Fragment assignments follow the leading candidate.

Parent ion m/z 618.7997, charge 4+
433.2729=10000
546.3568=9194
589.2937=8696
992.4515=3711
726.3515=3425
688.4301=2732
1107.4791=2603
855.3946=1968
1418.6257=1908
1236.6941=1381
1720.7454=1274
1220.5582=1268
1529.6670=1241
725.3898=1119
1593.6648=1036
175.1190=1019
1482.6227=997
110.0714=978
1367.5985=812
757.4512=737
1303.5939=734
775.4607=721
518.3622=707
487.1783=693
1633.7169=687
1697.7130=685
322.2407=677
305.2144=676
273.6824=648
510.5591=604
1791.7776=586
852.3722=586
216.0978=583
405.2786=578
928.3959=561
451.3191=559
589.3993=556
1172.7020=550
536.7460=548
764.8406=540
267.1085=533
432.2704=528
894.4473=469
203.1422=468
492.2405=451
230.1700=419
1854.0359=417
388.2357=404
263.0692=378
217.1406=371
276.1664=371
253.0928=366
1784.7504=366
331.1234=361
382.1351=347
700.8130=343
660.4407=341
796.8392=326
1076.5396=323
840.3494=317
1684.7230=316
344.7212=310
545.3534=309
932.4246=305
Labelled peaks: 175.12 y1, 276.17 y2, 492.24 y4, 589.29 y5, 726.35 y6, 855.39 y7, 992.45 y8, 1107.48 y9, 1220.56 y10, 1367.60 y11, 1482.62 y12, 1697.71 y14, 1784.75 y15, 928.40 y16++, 433.27 b1, 546.36 b2, 688.43 b4, 775.46 b5, 1303.59 y11-CH4SO, 1418.63 y12-CH4SO, 1593.66 y13-NH3, 796.84 y13-H2O++, 1633.72 y14-CH4SO, 840.35 y14-H2O++, 1720.75 y15-CH4SO, 1791.78 y16-CH4SO, 757.45 b5-H2O, 405.28 a1, 518.36 a2, 589.40 a3, 216.10 SQ internal, 253.09 DH internal, 263.07 DM(+15.99) internal, 267.11 HE internal, 331.12 SQD internal, 382.14 DHE internal, 110.07 Imm-H, 305.21 tag ion
Likeliest peptide: (+304.21)-QLAASSQDM(+15.99)IDHEHPESTR
Certainty: 99%
PTMs: a TMTpro tag on the N-terminus and oxidation on M9
Formula: C95[13C]7H163N29[15N]2O38S
Calculated monoisotopic mass: 2471.1672 Da
Intensity explained: 81%
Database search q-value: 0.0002
Protein: Spectrin beta chain (Sptbn2, Q68FG2)
Species: Mus musculus
Measured neutral mass: 2471.170 Da

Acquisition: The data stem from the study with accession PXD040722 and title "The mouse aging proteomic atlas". The specimen is from Mus musculus. enzyme=trypsin. MS/MS acquired on Orbitrap Fusion Lumos.